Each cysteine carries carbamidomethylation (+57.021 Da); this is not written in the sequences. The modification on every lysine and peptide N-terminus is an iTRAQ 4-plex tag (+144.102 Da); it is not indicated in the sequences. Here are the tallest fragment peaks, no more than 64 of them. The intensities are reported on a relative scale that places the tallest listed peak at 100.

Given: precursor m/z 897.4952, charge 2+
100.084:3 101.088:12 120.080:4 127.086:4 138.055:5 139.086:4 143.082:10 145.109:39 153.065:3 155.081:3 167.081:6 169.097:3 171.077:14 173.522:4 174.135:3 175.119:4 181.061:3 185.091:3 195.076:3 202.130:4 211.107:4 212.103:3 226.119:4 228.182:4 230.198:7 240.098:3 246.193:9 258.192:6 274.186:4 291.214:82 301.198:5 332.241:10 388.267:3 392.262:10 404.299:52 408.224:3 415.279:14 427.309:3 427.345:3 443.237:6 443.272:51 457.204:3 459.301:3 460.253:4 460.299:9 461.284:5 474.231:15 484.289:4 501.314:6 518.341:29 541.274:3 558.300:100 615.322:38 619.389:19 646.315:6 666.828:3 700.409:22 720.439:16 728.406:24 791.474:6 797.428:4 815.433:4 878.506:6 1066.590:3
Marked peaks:
291.214 y1 +K
404.299 y2 +L
518.341 y3 +N
619.389 y4 +T
720.439 y5 +T
791.474 y6 +A
878.506 y7 +S
1066.590 y9 +ST
258.192 b1 +I
443.272 b3 +GQ
558.300 b4 +D
615.322 b5 +G
728.406 b6 +I
815.433 b7 +S
274.186 y1-NH3
501.314 y3-NH3
541.274 b4-NH3
797.428 b7-H2O
230.198 a1
415.279 a3
700.409 a6
145.109 tag ion
Putative IDs:
1. IGQDGISTSATTNLK (prob. 0.99)
Modifications: only the fixed ones | Molecular formula: C70[13C]6H132N20[15N]2O27 | Calculated monoisotopic mass: 1792.9774 Da | Error: -0.9 ppm | Intensity explained: 71% | Bonds covered: 13 of 14 | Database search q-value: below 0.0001 | From protein: Apolipoprotein B-100 (APOB, P04114) | Residues: 1647-1661 | Residues whose order the peaks leave open: G2-Q3

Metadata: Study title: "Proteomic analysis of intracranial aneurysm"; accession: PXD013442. Species: Homo sapiens. Sample conditions: material: brain vessel tissue; groups in itraq mix: control and three intracranial aneurysm subgroups (pooled). Proteins were subjected to digestion with trypsin. Instrument and fragmentation method: LTQ Orbitrap, HCD.